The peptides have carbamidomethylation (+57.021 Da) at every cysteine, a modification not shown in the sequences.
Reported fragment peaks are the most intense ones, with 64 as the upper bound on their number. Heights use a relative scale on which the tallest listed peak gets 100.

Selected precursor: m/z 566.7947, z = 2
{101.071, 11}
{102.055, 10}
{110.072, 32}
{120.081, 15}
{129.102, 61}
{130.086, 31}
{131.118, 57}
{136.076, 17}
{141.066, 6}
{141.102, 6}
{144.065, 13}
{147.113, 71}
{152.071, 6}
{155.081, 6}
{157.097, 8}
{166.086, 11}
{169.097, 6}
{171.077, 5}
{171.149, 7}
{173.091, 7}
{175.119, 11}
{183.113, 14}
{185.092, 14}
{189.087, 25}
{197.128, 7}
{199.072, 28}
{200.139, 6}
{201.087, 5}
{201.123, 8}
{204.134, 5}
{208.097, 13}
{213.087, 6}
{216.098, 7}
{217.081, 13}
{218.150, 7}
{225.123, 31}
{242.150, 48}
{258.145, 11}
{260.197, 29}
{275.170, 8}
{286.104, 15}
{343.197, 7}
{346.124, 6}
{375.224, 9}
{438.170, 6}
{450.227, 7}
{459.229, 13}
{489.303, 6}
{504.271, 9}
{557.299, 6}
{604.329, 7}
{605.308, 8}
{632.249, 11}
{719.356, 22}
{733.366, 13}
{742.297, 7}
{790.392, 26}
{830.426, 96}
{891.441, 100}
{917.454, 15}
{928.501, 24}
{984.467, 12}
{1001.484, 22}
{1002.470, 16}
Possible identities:
- LQTANTEDIK 99%
Formula: C47H81N13O19
Precursor error: -2.0 ppm
Share of listed intensity explained: 45%
Bond coverage: 8 of 9
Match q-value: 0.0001
From protein: Nucleobindin-1 (nucb1, A0A8M2BBG2)
Protein positions: 65-74
Protein's organism: Danio rerio
Observed mass: 1131.575 Da
Order not fixed by the main ion series: L1-Q2
Annotation:
y1+ +K 147.113
y2+ +I 260.197
y3+ +D 375.224
y4+ +E 504.271
y5+ +T 605.308
y6+ +N 719.356
y7+ +A 790.392
y8+ +T 891.441
b2+ +LQ 242.150
b3+ +T 343.197
y1-H2O+ 129.102
y1-NH3+ 130.086
y9-H2O+ 1001.484
y9-NH3+ 1002.470
b2-NH3+ 225.123
int. TED 346.124
immonium Q 101.071
immonium E 102.055

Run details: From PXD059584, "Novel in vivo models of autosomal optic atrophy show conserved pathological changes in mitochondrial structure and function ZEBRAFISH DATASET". The sample under study is from Danio rerio. The peptides result from digestion with trypsin. Spectra from Q Exactive. The peak lists were processed by MaxQuant, which moves fragments of known charge to their 1+ m/z.